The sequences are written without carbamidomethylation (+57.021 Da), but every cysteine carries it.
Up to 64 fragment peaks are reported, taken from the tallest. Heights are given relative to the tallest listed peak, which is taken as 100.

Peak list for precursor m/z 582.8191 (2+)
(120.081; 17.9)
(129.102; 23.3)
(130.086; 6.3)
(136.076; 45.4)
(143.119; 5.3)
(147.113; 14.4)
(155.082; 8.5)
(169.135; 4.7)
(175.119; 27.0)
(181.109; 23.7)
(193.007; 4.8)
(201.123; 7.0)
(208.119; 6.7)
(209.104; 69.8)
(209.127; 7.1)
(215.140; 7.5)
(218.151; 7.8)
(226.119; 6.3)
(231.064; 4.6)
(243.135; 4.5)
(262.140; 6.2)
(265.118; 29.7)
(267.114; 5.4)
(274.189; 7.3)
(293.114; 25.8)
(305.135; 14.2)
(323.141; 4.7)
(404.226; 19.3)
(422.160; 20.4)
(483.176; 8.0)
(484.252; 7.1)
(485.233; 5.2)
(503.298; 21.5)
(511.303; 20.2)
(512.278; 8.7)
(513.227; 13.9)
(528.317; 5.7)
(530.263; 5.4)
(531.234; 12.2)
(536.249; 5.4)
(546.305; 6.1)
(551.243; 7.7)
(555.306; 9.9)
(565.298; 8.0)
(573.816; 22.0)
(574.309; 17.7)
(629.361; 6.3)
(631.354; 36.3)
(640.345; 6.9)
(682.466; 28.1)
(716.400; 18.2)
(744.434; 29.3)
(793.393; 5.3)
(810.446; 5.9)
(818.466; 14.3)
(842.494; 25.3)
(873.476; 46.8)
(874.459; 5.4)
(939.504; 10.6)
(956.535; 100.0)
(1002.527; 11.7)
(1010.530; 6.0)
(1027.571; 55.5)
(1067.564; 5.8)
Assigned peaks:
175.119: y1 +R
274.189: y2 +V
682.466: y6
842.494: y7 +C
956.535: y8 +N
1027.571: y9 +A
209.104: b2 +HA
483.176: b4 +NC
939.504: y8-NH3
305.135: b3-H2O
181.109: a2
573.816: precursor-H2O++
574.309: precursor-NH3++
Peptide call: HANCPVLVVR (almost certain)
Modifications: only the fixed ones | Formula: C50H85N17O13S | Theoretical neutral mass: 1163.6233 Da | Intensity explained: 39% | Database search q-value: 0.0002 | Neutral mass: 1163.624 Da | Stretches of unproven order: P5-V8

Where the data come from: The proteins had been digested by trypsin. For these measurements the instrument was LTQ Orbitrap Elite and fragmentation was done by HCD.